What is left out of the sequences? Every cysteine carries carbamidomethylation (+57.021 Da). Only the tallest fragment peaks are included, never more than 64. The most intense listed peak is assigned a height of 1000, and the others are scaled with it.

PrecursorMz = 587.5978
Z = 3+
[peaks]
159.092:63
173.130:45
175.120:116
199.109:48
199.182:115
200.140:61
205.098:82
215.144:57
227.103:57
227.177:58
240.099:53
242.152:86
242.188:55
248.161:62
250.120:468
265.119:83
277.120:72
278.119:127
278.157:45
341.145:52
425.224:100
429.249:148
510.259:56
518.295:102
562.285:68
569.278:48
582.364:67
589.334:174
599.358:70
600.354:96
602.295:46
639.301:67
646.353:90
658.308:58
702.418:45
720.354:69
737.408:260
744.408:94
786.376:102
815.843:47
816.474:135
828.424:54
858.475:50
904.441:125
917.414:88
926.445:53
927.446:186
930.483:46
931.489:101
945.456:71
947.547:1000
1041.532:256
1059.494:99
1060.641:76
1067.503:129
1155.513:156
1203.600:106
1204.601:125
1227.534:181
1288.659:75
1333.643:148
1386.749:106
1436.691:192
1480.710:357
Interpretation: IQEYCYDNIHFMK, probability 90%
Modified residues: only the fixed ones; Theoretical neutral mass: 1759.7698 Da; Precursor mass error: +1.0 ppm; Explained intensity: 10%; Species: Homo sapiens; Neutral mass: 1759.772 Da; Order not fixed by the main ion series: I1-Q2, E3-Y4, D7-I9, M12-K13
Identified fragments: {"y2": 278.157, "y3": 425.224, "y4": 562.285, "y7": 904.441, "y8": 1067.503, "y9": 1227.534, "b2": 242.152, "y12-NH3^2+": 815.843}

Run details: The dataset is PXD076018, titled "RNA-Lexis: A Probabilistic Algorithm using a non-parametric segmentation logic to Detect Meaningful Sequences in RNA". The sample was prepared from Homo sapiens. Proteins were digested with trypsin. The measurements were made on Orbitrap Exploris 480. Fragments with a clear isotope pattern were recalculated as singly charged ions.